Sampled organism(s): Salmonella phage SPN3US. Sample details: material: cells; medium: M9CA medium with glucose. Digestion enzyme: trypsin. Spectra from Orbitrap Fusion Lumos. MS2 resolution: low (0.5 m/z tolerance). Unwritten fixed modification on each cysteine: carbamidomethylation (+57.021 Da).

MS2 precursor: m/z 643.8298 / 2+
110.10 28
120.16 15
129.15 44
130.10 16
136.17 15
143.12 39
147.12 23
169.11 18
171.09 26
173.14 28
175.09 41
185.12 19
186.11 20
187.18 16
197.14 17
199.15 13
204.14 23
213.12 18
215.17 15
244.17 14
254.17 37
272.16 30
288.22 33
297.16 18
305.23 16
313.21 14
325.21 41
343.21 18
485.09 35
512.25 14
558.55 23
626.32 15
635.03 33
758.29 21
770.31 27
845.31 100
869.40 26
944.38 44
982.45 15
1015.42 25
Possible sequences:
1. GLTAVSDMSHIR [0.99]
PTMs: none; Calculated monoisotopic mass: 1285.6449 Da; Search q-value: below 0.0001; Order taken from the database: G1-L2, D7-M8, S9-H10
Peak labels:
mz,ion
110.10,imm(H)
143.12,a2+
171.09,b2+
175.09,y1+
244.17,a3+
254.17,b3-H2O+
272.16,b3+
288.22,y2+
325.21,b4-H2O+
343.21,b4+
512.25,y4+
626.32,b7-H2O+ or y5-NH3+
635.03,prec-H2O++
758.29,y6+
845.31,y7+
944.38,y8+
1015.42,y9+